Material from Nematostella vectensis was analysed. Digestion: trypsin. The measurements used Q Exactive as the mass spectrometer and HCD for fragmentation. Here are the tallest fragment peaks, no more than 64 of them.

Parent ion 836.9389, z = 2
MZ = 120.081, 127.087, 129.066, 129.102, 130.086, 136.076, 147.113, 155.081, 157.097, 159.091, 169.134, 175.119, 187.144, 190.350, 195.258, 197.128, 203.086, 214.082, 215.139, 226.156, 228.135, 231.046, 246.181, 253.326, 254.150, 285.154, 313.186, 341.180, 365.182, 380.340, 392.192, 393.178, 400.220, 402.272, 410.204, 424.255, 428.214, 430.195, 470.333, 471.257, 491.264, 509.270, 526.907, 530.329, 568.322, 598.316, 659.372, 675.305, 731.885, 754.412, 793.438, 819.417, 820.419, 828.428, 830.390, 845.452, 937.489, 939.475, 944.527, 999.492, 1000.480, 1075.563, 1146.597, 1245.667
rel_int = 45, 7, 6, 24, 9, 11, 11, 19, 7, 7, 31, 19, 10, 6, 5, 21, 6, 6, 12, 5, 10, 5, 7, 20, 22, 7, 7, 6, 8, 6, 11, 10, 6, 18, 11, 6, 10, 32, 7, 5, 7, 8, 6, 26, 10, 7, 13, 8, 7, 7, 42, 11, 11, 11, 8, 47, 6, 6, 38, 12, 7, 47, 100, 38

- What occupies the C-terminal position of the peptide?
  K, lysine.

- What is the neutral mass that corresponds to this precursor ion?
  It comes to 1671.863 Da, via (m/z − 1.00728) × 2.

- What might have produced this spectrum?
  1. SSGPVVAMVWEGAGVVK: very strong, 99%

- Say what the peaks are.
  127.087	int. GP-CO
129.066	int. GA
129.102	y1-H2O
130.086	y1-NH3
147.113	y1
155.081	int. GP
157.097	int. GV
159.091	immonium W
169.134	int. PV-CO
197.128	int. PV
203.086	int. AM
214.082	b3-H2O
228.135	int. AGV
246.181	y2
254.150	int. GPV
285.154	int. GAGV
341.180	int. SGPV
400.220	a5
402.272	y4
410.204	b5-H2O
428.214	b5
509.270	b6-H2O
530.329	y6
598.316	b7
659.372	y7
828.428	b9
845.452	y8
944.527	y9
1075.563	y10
1146.597	y11
1245.667	y12

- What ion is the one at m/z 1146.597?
  m/z 1146.597 is identified as y11, representing the last 11 residues (AMVWEGAGVVK), charge 1+.

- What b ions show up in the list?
  b5, b7 and b9.

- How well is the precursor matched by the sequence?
  The error is -1.3 ppm relative to the theoretical m/z of 836.9400.

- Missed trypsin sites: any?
  Zero missed sites.